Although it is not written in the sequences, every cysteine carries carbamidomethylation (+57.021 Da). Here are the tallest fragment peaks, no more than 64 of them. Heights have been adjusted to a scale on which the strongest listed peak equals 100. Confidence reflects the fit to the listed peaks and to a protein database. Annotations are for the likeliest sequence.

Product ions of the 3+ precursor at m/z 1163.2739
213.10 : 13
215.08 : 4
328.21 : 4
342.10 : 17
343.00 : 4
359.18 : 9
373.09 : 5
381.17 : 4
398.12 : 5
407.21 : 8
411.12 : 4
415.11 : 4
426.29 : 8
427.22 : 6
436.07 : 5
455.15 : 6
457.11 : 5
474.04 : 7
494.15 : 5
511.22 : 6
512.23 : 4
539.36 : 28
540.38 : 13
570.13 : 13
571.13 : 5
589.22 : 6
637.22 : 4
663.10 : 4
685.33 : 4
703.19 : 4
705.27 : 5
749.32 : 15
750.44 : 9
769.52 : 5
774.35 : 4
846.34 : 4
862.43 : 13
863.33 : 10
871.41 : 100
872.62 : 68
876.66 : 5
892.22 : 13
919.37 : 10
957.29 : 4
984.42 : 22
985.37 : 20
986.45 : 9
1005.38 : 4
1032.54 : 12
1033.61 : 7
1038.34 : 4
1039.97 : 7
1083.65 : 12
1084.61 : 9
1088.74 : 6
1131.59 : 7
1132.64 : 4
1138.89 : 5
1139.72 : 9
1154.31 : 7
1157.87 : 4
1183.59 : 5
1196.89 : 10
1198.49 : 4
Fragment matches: 359.18 = y3 +AIR, 589.22 = y5 +DD, 703.19 = y6 +N, 774.35 = y7 +A, 871.41 = y8 +P, 984.42 = y9 +I, 1083.65 = y10 +V, 876.66 = y16²⁺, 426.29 = b3 +K[Butyryl]LN, 539.36 = b4 +I, 749.32 = b6 +PI, 862.43 = b7 +I, 919.37 = b8 +G, 1032.54 = b9 +I, 1131.59 = b10 +V, 342.10 = y3-NH3, 685.33 = y6-H2O, 398.12 = a3, 540.38 = b4 13C, 750.44 = b6 13C, 1033.61 = b9 13C, 1084.61 = y10 13C, 1132.64 = b10 13C
Matches:
  K[Butyryl]LNIPIIGIVDTNCDPDEIDVVIPANDDAIR (confidence 90%)
Chemical formula: C152H251N39O52S | Calculated monoisotopic mass: 3486.7916 Da | Matched intensity: 50% | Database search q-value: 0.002 | Organism: Bacillus subtilis | Stretches of unproven order: K1-N3, P5-I6, D11-D15, P16-V21, A29-R31

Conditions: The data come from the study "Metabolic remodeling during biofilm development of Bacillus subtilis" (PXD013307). The origin of the sample is Bacillus subtilis subsp. subtilis NCIB 3610 = ATCC 6051 = DSM 10. Recorded for this sample: strain: NCIB 3610; material: pellicle biofilm cells; time: 28 h. Proteolytic enzyme: trypsin. Acquired with HCD fragmentation. Fragments were measured at unit resolution, so match them within 0.5 m/z.